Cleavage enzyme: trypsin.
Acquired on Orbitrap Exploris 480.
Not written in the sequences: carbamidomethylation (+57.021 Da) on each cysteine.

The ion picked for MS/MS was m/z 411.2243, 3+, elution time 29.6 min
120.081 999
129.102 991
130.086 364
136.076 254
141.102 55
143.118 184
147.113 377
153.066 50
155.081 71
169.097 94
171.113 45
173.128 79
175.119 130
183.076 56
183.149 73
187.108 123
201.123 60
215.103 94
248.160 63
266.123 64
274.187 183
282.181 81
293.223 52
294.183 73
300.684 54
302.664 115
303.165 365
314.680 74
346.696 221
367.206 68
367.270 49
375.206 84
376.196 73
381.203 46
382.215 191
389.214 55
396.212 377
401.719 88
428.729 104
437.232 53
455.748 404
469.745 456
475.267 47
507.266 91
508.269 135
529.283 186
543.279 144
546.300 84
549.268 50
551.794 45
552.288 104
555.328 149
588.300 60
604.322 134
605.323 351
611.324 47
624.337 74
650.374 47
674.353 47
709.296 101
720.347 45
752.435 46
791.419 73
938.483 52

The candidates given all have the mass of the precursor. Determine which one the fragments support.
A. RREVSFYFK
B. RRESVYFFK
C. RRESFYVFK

B, peptide RRESVYFFK.

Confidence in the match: 99%
Explained peaks: 120.08 = immonium F; 129.10 = y1-18; 130.09 = y1-17; 136.08 = immonium Y; 147.11 = y1; 294.18 = y2; 302.66 = y4(2+); 314.68 = b5(2+); 396.21 = b6(2+); 469.75 = b7(2+); 529.28 = b4; 543.28 = b8(2+); 611.32 = b5-17; 791.42 = b6; 938.48 = b7